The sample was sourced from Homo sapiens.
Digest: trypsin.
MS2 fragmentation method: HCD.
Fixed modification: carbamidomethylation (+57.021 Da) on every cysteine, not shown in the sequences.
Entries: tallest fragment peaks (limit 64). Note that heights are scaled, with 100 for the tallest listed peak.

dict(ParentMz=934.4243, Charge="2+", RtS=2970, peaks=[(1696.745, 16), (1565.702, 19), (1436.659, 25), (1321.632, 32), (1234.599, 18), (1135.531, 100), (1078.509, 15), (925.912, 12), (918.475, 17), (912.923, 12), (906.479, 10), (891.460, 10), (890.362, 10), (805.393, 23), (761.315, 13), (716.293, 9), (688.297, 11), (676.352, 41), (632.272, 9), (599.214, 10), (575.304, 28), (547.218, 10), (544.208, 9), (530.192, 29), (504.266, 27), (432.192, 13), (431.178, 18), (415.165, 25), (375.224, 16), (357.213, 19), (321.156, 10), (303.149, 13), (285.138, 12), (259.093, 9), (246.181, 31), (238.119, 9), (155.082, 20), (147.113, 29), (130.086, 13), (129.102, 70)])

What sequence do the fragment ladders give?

With m/z 934.4243 and charge 2+, the precursor has a neutral mass of 1866.834 Da.

Take water plus a proton (19.018) as the start and read the y series from the C-terminus:
y1 147.113: +128.095 = K
y2 246.181: +99.068 = V
y3 375.224: +129.043 = E
y4 504.266: +129.042 = E
y5 575.304: +71.038 = A
y6 676.352: +101.048 = T
y7 805.393: +129.041 = E
y8 918.475: +113.082 = L/I
y9 1078.509: +160.034 = C(+57.02)
y10 1135.531: +57.022 = G
y11 1234.599: +99.068 = V
y12 1321.632: +87.033 = S
y13 1436.659: +115.027 = D
y14 1565.702: +129.043 = E
y15 1696.745: +131.043 = M
Delta mass, final y ion to intact peptide (MH+): 171.10 = K with the terminal +43.01

Series: b; read from: N-terminus; start: a proton (1.007):
b 303.149: +302.142 = an unassigned stretch
b 432.192: +129.043 = E
b 547.218: +115.026 = D

(carb)-KMEDSVGCLETAEEVK is the matched peptide, and its calculated mass is 1866.834 Da. The masses do not tell L from I, so that choice is not read from the ladders.

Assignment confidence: near certain, 99%
Ions assigned: y1-H2O+ at 129.10, y1-NH3+ at 130.09, y1+ at 147.11, y2+ at 246.18, int(EE) at 259.09, b2-H2O+ at 285.14, b2+ at 303.15, y3-H2O+ at 357.21, y3+ at 375.22, b3-NH3+ at 415.17, int(EDSV) at 431.18, b3+ at 432.19, y4+ at 504.27, b4-NH3+ at 530.19, b4+ at 547.22, y5+ at 575.30, y6+ at 676.35, b6-NH3+ at 716.29, y7+ at 805.39, y8+ at 918.48, p-NH3++ at 925.91, y9+ at 1078.51, y10+ at 1135.53, y11+ at 1234.60, y12+ at 1321.63, y13+ at 1436.66, y14+ at 1565.70, y15+ at 1696.75